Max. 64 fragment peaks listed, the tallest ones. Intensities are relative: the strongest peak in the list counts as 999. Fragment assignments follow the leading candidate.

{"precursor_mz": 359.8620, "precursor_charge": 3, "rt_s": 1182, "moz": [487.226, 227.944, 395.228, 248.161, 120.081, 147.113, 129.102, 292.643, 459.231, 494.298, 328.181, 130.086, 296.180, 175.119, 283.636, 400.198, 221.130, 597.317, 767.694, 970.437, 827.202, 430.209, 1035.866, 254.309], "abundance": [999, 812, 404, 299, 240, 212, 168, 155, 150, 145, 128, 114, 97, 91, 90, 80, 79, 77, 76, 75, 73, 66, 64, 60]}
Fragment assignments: 120.081 is immonium F | 129.102 is y1-18 | 130.086 is y1-17 | 147.113 is y1 | 248.161 is y2 | 283.636 is b6-18^2 | 292.643 is b6^2 | 296.180 is y5^2 | 395.228 is y3 | 400.198 is internal DRAG | 430.209 is b4 | 459.231 is a5 | 487.226 is b5 | 494.298 is y4
Top hit: SDRAGPVFTK
Match probability: 0.99
Alternatives: none found
Modified residues: none; Monoisotopic mass: 1076.5615 Da; Bonds covered: 6 of 9; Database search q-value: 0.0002

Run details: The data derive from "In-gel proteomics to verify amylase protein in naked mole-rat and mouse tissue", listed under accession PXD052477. The study's record names Mus musculus and Heterocephalus glaber. The sample: extract: in-gel tryptic digest. Enzymatic digestion was performed using trypsin. Spectra from Orbitrap Exploris 480, fragmentation method HCD.